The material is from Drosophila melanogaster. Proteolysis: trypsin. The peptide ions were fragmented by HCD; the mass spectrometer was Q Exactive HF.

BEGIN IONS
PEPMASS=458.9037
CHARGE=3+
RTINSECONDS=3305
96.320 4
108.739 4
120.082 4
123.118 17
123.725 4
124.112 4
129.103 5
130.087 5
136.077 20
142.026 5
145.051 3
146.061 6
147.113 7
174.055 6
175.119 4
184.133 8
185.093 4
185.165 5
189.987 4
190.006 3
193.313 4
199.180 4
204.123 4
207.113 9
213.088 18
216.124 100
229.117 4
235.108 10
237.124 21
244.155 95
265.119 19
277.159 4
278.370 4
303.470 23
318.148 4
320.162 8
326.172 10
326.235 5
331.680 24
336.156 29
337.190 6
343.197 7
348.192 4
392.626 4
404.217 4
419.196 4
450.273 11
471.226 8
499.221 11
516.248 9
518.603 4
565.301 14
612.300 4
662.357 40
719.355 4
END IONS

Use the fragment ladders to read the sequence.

The precursor sits at m/z 458.9037 with charge 3+, so the neutral mass is 1373.689 Da.

Here is the y series, read from the C-terminus and starting from water plus a proton (19.018):
y1 147.113: +128.095 = K
y2 337.190: +190.077 = W(+3.99)
y3 450.273: +113.083 = L/I
y4 565.301: +115.028 = D
y5 662.357: +97.056 = P
Last y ion to MH+: 712.34 = a stretch that the mass alone does not identify

Start at 1.007 (a proton) and follow the b series from the N-terminus:
b2 265.119: +264.112 = maybe T + Y; order not shown
b3 336.156: +71.037 = A
b4 499.221: +163.065 = Y
b5 612.300: +113.079 = L/I

b 612.300 plus y 662.357 differs from the neutral mass plus two protons by 101.05 = T

Putting the steps together: {264.112}AYLTPDLW[Trp->Kynurenin]K. This is not a full sequence. Mass does not tell L from I, so L stands for either.

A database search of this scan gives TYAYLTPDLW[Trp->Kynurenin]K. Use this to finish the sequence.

264.112: TY, 264.111 by calculation
The peptide's calculated mass is 1373.687 Da.

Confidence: 0.90
Peaks accounted for: 129.103 y1-H2O, 130.087 y1-NH3, 136.077 immonium Y, 147.113 y1, 237.124 a2, 265.119 b2, 318.148 b3-H2O, 320.162 y2-NH3, 326.172 internal PDL, 331.680 y5²⁺, 336.156 b3, 337.190 y2, 348.192 internal AYL, 419.196 internal DLW[Trp->Kynurenin], 450.273 y3, 471.226 a4, 499.221 b4, 516.248 internal PDLW[Trp->Kynurenin], 565.301 y4, 612.300 b5, 662.357 y5